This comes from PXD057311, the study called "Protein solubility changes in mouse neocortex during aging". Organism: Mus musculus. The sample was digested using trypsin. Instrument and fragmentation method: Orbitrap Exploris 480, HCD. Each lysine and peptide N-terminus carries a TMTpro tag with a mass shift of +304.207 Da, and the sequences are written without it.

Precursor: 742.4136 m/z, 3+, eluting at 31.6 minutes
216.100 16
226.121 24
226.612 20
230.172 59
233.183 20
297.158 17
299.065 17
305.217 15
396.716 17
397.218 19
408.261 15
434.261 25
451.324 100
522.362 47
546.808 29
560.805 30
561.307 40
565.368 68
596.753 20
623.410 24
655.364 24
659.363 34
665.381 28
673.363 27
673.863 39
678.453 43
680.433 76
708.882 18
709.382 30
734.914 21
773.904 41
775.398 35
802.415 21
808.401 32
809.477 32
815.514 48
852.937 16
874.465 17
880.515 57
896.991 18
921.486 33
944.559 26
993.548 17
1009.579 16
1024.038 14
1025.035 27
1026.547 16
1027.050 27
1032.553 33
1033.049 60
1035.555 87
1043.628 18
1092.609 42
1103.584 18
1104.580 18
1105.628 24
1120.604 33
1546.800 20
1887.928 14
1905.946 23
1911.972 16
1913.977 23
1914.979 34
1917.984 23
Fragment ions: {"y1 +K": 451.324, "y2 +A": 522.362, "y3 +T": 623.410, "y4 +G": 680.433, "y5 +E": 809.477, "y6 +A": 880.515, "y8 +PQ": 1105.628, "b1 +E": 434.261, "b4²⁺ +SRD": 396.716, "b7 +VTQ": 1120.604, "b7²⁺": 560.805, "b9²⁺ +PQ": 673.363, "b10²⁺ +A": 708.882, "y10-NH3²⁺": 659.363, "b4-NH3": 775.398, "b5-NH3": 874.465, "b7-NH3": 1103.584, "a7": 1092.609, "internal PQA": 297.158, "whole tag": 305.217, "b7²⁺ M+1": 561.307, "b9²⁺ M+1": 673.863, "b10²⁺ M+1": 709.382, "b7-NH3 M+1": 1104.580}
Best candidate: ESRDVTQPQAEGTAK [99%]
PTMs: only the fixed ones
Calculated monoisotopic mass: 2224.1945 Da
Precursor error: +11.0 ppm
Share of listed intensity explained: 42%
Bonds covered: 9 of 14
Source protein: Protein piccolo (Pclo, Q9QYX7)
Location: 1250-1264
Species: Mus musculus
Neutral mass: 2224.219 Da